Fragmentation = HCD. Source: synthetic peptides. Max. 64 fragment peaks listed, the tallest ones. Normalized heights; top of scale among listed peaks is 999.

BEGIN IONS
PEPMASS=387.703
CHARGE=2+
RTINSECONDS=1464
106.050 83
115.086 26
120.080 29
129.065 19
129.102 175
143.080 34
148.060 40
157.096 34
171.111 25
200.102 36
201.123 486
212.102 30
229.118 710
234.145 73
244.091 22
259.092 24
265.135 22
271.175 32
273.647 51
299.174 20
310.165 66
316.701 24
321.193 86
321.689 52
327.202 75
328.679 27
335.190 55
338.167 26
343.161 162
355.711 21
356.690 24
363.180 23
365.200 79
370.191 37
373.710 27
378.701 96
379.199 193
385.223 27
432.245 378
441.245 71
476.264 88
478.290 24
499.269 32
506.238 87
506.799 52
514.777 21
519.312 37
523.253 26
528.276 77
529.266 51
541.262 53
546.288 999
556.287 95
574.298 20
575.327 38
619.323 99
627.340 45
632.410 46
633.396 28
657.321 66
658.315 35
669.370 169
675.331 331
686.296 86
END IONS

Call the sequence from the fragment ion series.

The precursor's neutral mass is 773.391 Da, given m/z 387.703 and charge 2+.

From the C-terminus, the y series, with water plus one proton (19.018) as its origin:
y1 106.050: +87.032 = S
y2 234.145: +128.095 = K
y3 335.190: +101.045 = T
y4 432.245: +97.055 = P
y5 546.288: +114.043 = N
y6 675.331: +129.043 = E
End of the y ladder to MH+: 99.07 = V

b ions read from the N-terminal end; the starting point is a proton (1.007):
b2 229.118: +228.111 = a gap, perhaps D + L/I, or E + V, or M + P
b3 343.161: +114.043 = N
b5 541.262: +198.101 = a gap, perhaps P + T
(MH+ - H2O) less the final b ion: 215.13 = a gap, perhaps K + S

Record: peptide VENPTKS, matched; mass 773.392 Da, calculated.

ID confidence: 99%
Annotation: y1 106.050; a2 201.123; int NP 212.102; b2 229.118; y2 234.145; int EN 244.091; y5-NH3^2+ 265.135; y5^2+ 273.647; int PTK 327.202; y3 335.190; y6^2+ 338.167; b3 343.161; prec-H2O^2+ 378.701; y4 432.245; int NPTK 441.245; b5-H2O 523.253; y5-H2O 528.276; y5-NH3 529.266; b5 541.262; y5 546.288; y6-H2O 657.321; y6 675.331